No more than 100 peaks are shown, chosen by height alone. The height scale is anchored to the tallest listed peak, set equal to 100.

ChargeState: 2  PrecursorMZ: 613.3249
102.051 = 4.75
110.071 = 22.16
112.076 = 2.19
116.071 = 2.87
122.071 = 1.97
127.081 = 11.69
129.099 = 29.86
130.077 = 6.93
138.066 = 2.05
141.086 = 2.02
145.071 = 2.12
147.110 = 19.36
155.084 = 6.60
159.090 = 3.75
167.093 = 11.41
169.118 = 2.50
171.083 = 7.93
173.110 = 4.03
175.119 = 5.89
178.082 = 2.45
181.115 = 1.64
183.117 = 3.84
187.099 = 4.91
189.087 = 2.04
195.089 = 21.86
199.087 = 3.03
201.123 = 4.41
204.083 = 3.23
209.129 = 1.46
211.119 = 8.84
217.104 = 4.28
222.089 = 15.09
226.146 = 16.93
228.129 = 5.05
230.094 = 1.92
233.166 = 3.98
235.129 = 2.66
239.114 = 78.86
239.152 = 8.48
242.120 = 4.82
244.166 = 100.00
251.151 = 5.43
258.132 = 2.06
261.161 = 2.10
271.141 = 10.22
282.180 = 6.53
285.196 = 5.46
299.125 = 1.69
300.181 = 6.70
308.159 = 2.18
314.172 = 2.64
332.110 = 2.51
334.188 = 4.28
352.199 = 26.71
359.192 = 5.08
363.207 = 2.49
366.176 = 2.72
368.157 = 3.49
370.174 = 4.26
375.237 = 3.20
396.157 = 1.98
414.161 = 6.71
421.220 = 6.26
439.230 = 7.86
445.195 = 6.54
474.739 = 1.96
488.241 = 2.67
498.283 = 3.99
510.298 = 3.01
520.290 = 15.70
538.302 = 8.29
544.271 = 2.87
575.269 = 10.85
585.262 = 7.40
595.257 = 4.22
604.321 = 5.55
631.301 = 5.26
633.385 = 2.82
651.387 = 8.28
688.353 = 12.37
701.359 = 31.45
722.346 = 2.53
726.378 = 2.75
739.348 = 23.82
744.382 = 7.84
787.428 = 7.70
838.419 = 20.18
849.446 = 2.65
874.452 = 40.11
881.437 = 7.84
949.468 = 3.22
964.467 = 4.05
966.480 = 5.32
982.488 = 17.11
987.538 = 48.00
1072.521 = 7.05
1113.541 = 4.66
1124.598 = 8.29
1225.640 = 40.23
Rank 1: THLSVISEDPK (confident, 99%)
Formula: C53H88N14O19
Backbone bonds with an ion: 9 of 10
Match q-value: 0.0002
Measured neutral mass: 1224.635 Da
Fragment ions: 244.166: y2, 359.192: y3, 488.241: y4, 575.269: y5, 688.353: y6, 787.428: y7, 874.452: y8, 987.538: y9, 1124.598: y10, 239.114: b2, 352.199: b3, 439.230: b4, 538.302: b5, 651.387: b6, 982.488: b9, 334.188: b3-H2O, 421.220: b4-H2O, 520.290: b5-H2O, 849.446: b8-H2O, 964.467: b9-H2O, 211.119: a2, 604.321: p-H2O++, 1225.640: p, 201.123: int. LS, 251.151: int. HL, 332.110: int. SED, 445.195: int. ISED, 110.071: Imm-H

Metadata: The protein sample was treated with trypsin for digestion.